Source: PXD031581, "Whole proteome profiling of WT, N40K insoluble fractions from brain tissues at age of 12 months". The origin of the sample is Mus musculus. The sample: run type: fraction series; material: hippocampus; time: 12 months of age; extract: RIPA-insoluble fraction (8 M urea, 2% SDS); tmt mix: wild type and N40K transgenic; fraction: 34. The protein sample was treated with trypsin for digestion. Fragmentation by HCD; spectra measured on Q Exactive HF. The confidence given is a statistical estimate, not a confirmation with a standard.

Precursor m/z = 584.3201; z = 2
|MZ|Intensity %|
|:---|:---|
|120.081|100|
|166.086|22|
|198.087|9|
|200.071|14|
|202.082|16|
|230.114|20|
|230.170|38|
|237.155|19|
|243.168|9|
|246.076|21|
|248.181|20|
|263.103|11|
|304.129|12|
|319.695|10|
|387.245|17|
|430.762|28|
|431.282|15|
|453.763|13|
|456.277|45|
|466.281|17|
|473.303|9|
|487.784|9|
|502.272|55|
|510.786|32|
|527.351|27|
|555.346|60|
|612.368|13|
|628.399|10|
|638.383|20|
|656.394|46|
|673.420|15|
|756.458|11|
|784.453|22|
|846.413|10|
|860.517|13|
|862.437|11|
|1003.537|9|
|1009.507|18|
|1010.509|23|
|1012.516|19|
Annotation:
y1 166.086
b2 473.303
b4 673.420
y2-NH3 263.103
b2-NH3 456.277
b3-NH3 555.346
b4-NH3 656.394
b5-NH3 784.453
imm. F 120.081
whole tag 230.170
Possible peptides:
- (+229.16)-SRVTQSNF (confidence 0.55)